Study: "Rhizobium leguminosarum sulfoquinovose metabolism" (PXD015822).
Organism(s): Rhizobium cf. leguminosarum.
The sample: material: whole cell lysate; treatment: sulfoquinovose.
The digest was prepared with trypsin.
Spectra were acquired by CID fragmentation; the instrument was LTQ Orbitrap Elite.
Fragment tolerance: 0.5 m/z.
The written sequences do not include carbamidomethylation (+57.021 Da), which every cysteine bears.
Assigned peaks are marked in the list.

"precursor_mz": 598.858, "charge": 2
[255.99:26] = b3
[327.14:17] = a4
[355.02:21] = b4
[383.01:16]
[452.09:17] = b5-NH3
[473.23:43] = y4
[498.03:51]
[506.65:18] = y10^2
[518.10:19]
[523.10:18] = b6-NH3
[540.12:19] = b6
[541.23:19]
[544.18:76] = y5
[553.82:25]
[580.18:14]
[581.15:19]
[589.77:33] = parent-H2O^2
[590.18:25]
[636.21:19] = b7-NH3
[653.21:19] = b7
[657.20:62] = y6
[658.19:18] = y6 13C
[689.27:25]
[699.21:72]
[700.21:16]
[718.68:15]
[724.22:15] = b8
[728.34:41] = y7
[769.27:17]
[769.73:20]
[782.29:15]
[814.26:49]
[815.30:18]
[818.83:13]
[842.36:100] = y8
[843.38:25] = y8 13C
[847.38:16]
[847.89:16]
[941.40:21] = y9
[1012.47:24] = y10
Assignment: IAAVNALANLAR
Match confidence: near certain, 99%
Share of listed intensity explained: 57% | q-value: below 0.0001 | Precursor neutral mass: 1195.701 Da | Order taken from the database: I1-A2, N9-R12